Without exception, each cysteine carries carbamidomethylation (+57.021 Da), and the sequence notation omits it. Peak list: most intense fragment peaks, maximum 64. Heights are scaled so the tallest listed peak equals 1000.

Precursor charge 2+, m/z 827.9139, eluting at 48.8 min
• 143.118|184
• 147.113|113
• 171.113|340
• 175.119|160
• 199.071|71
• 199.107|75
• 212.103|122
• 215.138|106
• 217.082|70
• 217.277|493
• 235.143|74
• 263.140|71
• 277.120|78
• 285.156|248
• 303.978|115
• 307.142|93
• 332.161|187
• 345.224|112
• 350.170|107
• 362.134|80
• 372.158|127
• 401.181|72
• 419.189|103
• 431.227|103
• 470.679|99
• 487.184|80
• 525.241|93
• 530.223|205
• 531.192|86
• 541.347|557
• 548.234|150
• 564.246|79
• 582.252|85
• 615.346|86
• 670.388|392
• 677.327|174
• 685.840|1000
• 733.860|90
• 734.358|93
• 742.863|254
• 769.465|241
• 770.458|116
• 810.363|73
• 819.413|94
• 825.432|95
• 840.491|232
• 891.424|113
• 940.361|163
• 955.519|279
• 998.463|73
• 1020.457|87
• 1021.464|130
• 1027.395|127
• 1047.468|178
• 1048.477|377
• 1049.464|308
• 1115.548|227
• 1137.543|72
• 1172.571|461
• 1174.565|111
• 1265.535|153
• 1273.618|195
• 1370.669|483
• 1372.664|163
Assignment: AVNPTGCDAVEPVAVR
Conf.: confident
Theoretical neutral mass: 1653.8145 Da; Precursor mass error: -0.7 ppm; Intensity explained: 50%; Bonds covered: 11 of 15; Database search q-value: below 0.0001; Residues whose order the peaks leave open: A1-V2, A9-V10, P12-V13, A14-V15
Ions assigned:
- a2, 143.12
- b2, 171.11
- y1, 175.12
- internal PT, 199.11
- internal NP, 212.10
- b3, 285.16
- y3, 345.22
- y5, 541.35
- y6, 670.39
- y13-NH3^2+, 677.33
- y13^2+, 685.84
- y14-H2O^2+, 733.86
- y14-H2O^2+ isotope, 734.36
- y14^2+, 742.86
- y8, 840.49
- y9, 955.52
- y10, 1115.55
- y11, 1172.57
- y12, 1273.62
- y13, 1370.67

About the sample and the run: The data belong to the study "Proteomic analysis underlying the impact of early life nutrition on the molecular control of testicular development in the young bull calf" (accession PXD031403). The sample derives from Bos taurus. Experimental condition: material: testes parenchyma. The peptides result from digestion with trypsin. Fragmentation by HCD; spectra measured on Q Exactive.